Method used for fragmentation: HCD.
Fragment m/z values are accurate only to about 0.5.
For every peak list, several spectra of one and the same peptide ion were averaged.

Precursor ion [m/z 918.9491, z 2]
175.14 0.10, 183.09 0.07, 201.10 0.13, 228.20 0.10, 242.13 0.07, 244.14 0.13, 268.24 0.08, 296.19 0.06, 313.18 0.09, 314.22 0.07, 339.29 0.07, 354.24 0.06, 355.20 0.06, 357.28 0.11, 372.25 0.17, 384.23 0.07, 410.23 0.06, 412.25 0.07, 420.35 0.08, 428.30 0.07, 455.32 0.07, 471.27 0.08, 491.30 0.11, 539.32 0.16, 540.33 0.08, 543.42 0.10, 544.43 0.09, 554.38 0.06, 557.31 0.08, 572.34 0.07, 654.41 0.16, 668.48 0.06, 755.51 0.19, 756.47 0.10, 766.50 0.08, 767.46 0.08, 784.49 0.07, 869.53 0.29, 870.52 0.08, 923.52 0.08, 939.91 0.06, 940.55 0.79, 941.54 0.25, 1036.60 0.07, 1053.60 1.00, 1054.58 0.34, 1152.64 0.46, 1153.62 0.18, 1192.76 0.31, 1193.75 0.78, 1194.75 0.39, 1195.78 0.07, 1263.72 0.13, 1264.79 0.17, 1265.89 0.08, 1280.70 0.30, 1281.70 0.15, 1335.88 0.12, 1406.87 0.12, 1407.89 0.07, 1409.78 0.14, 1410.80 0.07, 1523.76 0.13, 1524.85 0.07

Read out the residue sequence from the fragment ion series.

Precursor m/z 918.9491, charge 2+, neutral mass 1835.884 Da.

y series, C-terminal residue first, counted from water plus a proton (19.018):
y1 175.14: +156.12 = R
y3 420.35: +245.21 = a mass that would fit M + N
y4 491.30: +70.95 = A
y5 654.41: +163.11 = Y
y6 755.51: +101.10 = T
y7 869.53: +114.02 = N
y8 940.55: +71.02 = A
y9 1053.60: +113.05 = L/I
y10 1152.64: +99.04 = V
y11 1280.70: +128.06 = K/Q
y12 1409.78: +129.08 = E
y13 1523.76: +113.98 = N
From the final y ion to the whole peptide (MH+): 313.13 = unidentified residues

From a start of one proton (1.007), the b ions read from the N-terminal end:
b2 201.10: +200.09 = a mass that would fit A + E, or C + P, or L/I + S, or T + V
b3 314.22: +113.12 = L/I
b4 428.30: +114.08 = N
b5 557.31: +129.01 = E
b7 784.49: +227.18 = a mass that would fit A + R, or K/Q + V, or L/I + N

Sequence with mass gaps: [200.09]LNE(K/Q)VLANTYA[245.21]R. Any L could be I.

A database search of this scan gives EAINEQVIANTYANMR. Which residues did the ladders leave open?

200.09: EA, 200.080 by calculation
245.21: NM, 245.083 by calculation
The peptide's calculated mass is 1835.884 Da.

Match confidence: 99%
Labelled peaks: 175.14: y1 | 420.35: y3 | 491.30: y4 | 654.41: y5 | 755.51: y6 | 869.53: y7 | 940.55: y8 | 1053.60: y9 | 1152.64: y10 | 1280.70: y11 | 1409.78: y12 | 1523.76: y13 | 201.10: b2 | 314.22: b3 | 428.30: b4 | 557.31: b5 | 784.49: b7 | 923.52: y8-17 | 1036.60: y9-17 | 1263.72: y11-17 | 183.09: b2-18 | 296.19: b3-18 | 410.23: b4-18 | 539.32: b5-18 | 668.48: b6-17 | 766.50: b7-18 | 767.46: b7-17 | 870.52: y7 M+1 | 941.54: y8 M+1 | 1054.58: y9 M+1 | 1153.62: y10 M+1 | 1281.70: y11 M+1 | 1410.80: y12 M+1 | 1524.85: y13 M+1